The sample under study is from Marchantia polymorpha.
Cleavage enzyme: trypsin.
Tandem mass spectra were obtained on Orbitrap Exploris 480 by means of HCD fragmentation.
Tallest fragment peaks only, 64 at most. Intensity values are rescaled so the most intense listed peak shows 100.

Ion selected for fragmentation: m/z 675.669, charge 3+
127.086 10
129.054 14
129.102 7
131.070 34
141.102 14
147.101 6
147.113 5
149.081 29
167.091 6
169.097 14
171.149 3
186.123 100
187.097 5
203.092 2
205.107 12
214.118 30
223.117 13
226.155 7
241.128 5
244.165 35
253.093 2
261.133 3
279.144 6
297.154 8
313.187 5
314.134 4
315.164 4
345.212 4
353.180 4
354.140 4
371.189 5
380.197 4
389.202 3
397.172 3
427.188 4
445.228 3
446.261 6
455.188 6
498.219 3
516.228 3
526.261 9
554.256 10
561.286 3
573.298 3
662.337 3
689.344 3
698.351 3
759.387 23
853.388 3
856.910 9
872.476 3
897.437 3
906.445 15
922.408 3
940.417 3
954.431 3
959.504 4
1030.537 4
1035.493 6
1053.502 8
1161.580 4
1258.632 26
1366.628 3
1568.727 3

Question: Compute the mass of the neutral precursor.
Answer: Multiplying (m/z − 1.00728) by 3 gives a neutral mass of 2023.985 Da.

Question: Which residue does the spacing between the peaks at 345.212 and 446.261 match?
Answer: That is a gap of 101.049, so it matches threonine (T) (residue mass 101.048).

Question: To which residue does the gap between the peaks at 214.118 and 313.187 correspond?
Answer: The gap amounts to 99.069; the matching residue is valine (V) at residue mass 99.068.

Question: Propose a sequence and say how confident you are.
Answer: NVVTTDHPMASLPTDTTPK (very high, 99%)

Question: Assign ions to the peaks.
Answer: 129.102 y1-H2O+ | 147.113 y1+ | 186.123 a2+ | 214.118 b2+ | 226.155 y2-H2O+ | 244.165 y2+ | 253.093 internal DH | 313.187 b3+ | 314.134 internal PTD | 345.212 y3+ | 354.140 internal TDH | 371.189 y7-H2O++ | 380.197 y7++ | 446.261 y4+ | 455.188 internal TTDH | 516.228 internal PTDTT | 561.286 y5+ | 662.337 y6+ | 689.344 y13-H2O++ | 698.351 y13++ | 759.387 y7+ | 856.910 y16++ | 872.476 y8+ | 897.437 y17-H2O++ | 906.445 y17++ | 959.504 y9+ | 1030.537 y10+ | 1161.580 y11+ | 1258.632 y12+

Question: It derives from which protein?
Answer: Uncharacterized protein (Mp_1g01130, A0AAF6AK76), residues 1268 to 1286; the same sequence is also encoded elsewhere (other genes: 2).

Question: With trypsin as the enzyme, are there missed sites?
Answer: No site was missed.

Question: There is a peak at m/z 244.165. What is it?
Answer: At m/z 244.165 the ion is y2+, which denotes the last 2 residues (PK), charge 1+.